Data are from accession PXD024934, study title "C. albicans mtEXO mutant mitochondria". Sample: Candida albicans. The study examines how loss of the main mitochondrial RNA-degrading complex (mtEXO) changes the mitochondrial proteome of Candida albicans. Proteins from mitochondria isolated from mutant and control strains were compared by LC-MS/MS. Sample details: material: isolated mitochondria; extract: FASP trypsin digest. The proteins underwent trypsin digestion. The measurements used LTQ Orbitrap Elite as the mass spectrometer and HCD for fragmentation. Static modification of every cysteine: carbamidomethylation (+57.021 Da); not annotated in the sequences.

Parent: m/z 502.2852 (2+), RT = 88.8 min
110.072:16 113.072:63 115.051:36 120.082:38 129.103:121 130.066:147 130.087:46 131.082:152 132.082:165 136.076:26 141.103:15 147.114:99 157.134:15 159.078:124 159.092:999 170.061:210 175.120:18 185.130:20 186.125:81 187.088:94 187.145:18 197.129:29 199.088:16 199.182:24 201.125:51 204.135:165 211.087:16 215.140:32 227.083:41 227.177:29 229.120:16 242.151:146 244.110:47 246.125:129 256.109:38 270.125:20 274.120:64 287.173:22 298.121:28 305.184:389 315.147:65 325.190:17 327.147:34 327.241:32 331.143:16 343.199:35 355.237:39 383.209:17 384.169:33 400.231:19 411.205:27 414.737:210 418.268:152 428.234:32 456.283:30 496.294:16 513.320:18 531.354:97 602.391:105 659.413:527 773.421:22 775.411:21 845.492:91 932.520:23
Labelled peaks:
y1	147.114
y2	204.135
y3	305.184
y4	418.268
y5	531.354
y6	602.391
y7	659.413
y8	845.492
y9	932.520
b2	159.078
y1-H2O	129.103
y1-NH3	130.087
y2-H2O	186.125
y3-H2O	287.173
y8-NH3²⁺	414.737
b3-H2O	327.147
b4-H2O	384.169
a2	131.082
int AL-CO	157.134
int AL	185.130
int IT-CO	187.145
int IT-H2O	197.129
int LI-CO	199.182
int IT	215.140
int LI	227.177
int GAL	242.151
int WG	244.110
int SW-CO	246.125
int SW-H2O	256.109
int SW	274.120
int WGA	315.147
int SWG	331.143
int GALI	355.237
int WGAL	428.234
W immonium	159.092
Sequences that fit: {"ASWGALITGK": 0.99}
Modified residues: none; Intensity explained: 77%; Bond coverage: 9 of 9; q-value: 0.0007; Taxon: Candida albicans; Observed mass: 1002.556 Da; Order not shown by the fragments: none